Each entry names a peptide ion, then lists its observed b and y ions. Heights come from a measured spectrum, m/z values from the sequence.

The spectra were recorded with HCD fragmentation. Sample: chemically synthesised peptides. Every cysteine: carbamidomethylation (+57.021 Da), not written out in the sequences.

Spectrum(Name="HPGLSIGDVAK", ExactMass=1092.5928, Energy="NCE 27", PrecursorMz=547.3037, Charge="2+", ms2={147.113: (0.110, "y1"), 218.150: (0.090, "y2"), 235.119: (0.600, "b2"), 317.218: (0.130, "y3"), 405.224: (0.010, "b4"), 438.732: (0.010, "b9 2+"), 478.774: (1.000, "y10 2+"), 489.267: (0.040, "y5"), 602.351: (0.030, "y6"), 689.383: (0.080, "y7"), 777.389: (0.110, "b8"), 802.467: (0.050, "y8"), 859.488: (0.620, "y9"), 876.457: (0.070, "b9"), 947.495: (0.100, "b10"), 956.541: (0.450, "y10")})

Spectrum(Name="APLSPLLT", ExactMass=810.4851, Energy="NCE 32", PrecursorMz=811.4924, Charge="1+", ms2={169.097: (0.170, "b2"), 233.150: (0.220, "y2"), 282.181: (0.230, "b3"), 346.234: (0.040, "y3"), 369.213: (0.640, "b4"), 443.286: (1.000, "y4"), 466.266: (0.090, "b5"), 530.318: (0.220, "y5"), 579.350: (0.380, "b6"), 692.434: (0.370, "b7"), 740.455: (0.060, "y7")})

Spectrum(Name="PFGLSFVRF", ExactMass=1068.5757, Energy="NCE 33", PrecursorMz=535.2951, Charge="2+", ms2={166.086: (0.010, "y1"), 245.128: (0.150, "b2"), 302.150: (0.190, "b3"), 322.187: (0.020, "y2"), 415.234: (0.020, "b4"), 421.256: (0.030, "y3"), 568.324: (0.070, "y4"), 655.356: (0.330, "y5"), 768.440: (0.100, "y6"), 825.462: (1.000, "y7"), 972.530: (0.630, "y8")})

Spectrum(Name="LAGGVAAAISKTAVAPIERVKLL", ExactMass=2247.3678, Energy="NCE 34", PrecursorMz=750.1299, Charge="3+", ms2={132.102: (0.050, "y1"), 185.128: (0.430, "b2"), 242.150: (0.120, "b3"), 245.186: (0.080, "y2"), 299.171: (0.250, "b4"), 373.281: (0.060, "y3"), 398.240: (0.130, "b5"), 469.277: (0.100, "b6"), 470.285: (0.040, "b11 2+"), 484.319: (0.240, "y8 2+"), 519.837: (0.090, "y9 2+"), 520.809: (0.020, "b12 2+"), 540.314: (0.150, "b7"), 556.327: (0.020, "b13 2+"), 569.371: (0.020, "y10 2+"), 611.351: (0.100, "b8"), 628.450: (0.070, "y5"), 641.380: (0.020, "b15 2+"), 719.461: (0.050, "y13 2+"), 724.435: (0.080, "b9"), 757.493: (0.070, "y6"), 762.977: (0.100, "y14 2+"), 819.519: (0.090, "y15 2+"), 855.038: (0.150, "y16 2+"), 870.577: (0.070, "y7"), 890.556: (0.170, "y17 2+"), 926.075: (0.320, "y18 2+"), 939.562: (0.020, "b11"), 967.630: (1.000, "y8"), 975.609: (0.050, "y19 2+"), 1002.602: (0.040, "b21 2+"), 1004.120: (0.040, "y20 2+"), 1032.631: (0.410, "y21 2+"), 1038.667: (0.560, "y9"), 1068.149: (0.240, "y22 2+"), 1111.647: (0.040, "b13"), 1137.735: (0.280, "y10"), 1208.772: (0.260, "y11"), 1309.820: (0.350, "y12"), 1437.915: (0.080, "y13"), 1524.947: (0.190, "y14"), 1638.031: (0.040, "y15"), 1709.068: (0.030, "y16")})

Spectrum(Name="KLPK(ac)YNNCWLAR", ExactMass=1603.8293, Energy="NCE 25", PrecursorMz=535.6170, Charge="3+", ms2={175.119: (0.160, "y1"), 242.186: (0.270, "b2"), 246.156: (0.380, "y2"), 353.179: (0.160, "y5 2+"), 359.240: (0.820, "y3"), 393.729: (0.050, "b6 2+"), 410.200: (0.220, "y6 2+"), 450.751: (0.280, "b7 2+"), 467.222: (0.050, "y7 2+"), 509.345: (0.330, "b4"), 530.766: (0.380, "b8 2+"), 545.319: (1.000, "y4"), 548.753: (0.060, "y8 2+"), 672.408: (0.210, "b5"), 682.332: (0.870, "y10 2+"), 705.350: (0.400, "y5"), 786.451: (0.170, "b6"), 819.393: (0.270, "y6"), 900.494: (0.220, "b7"), 1060.524: (0.140, "b8"), 1096.499: (0.060, "y8")})

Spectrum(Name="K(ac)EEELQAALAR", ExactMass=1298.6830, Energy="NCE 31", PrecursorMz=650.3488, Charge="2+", ms2={175.119: (0.090, "y1"), 246.156: (0.110, "y2"), 300.155: (0.420, "b2"), 359.240: (0.130, "y3"), 429.198: (0.230, "b3"), 430.277: (0.180, "y4"), 501.314: (0.330, "y5"), 558.241: (0.130, "b4"), 629.373: (0.470, "y6"), 671.325: (0.040, "b5"), 742.457: (0.390, "y7"), 870.420: (0.020, "b7"), 871.500: (0.350, "y8"), 941.457: (0.010, "b8"), 1000.542: (1.000, "y9"), 1129.585: (0.360, "y10")})

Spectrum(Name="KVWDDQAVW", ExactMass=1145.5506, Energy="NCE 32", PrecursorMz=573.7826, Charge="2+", ms2={205.097: (1.000, "y1"), 228.171: (0.030, "b2"), 304.166: (0.190, "y2"), 386.685: (0.040, "b6 2+"), 414.250: (0.070, "b3"), 422.203: (0.020, "b7 2+"), 529.277: (0.050, "b4"), 644.304: (0.120, "b5"), 772.362: (0.280, "b6"), 843.400: (0.760, "b7"), 942.468: (0.430, "b8")})

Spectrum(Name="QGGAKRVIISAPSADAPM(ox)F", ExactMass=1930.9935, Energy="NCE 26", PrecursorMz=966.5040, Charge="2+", ms2={313.122: (0.056, "y2"), 410.174: (1.000, "y3"), 481.212: (0.194, "y4"), 726.402: (0.056, "b15 2+"), 761.920: (0.111, "b16 2+"), 851.360: (0.167, "y8"), 883.965: (0.111, "b18 2+"), 922.398: (0.028, "y9"), 923.578: (0.083, "b9"), 1009.430: (0.056, "y10"), 1081.648: (0.194, "b11"), 1122.514: (0.056, "y11"), 1336.770: (0.056, "b14"), 1451.797: (0.194, "b15"), 1522.834: (0.361, "b16")})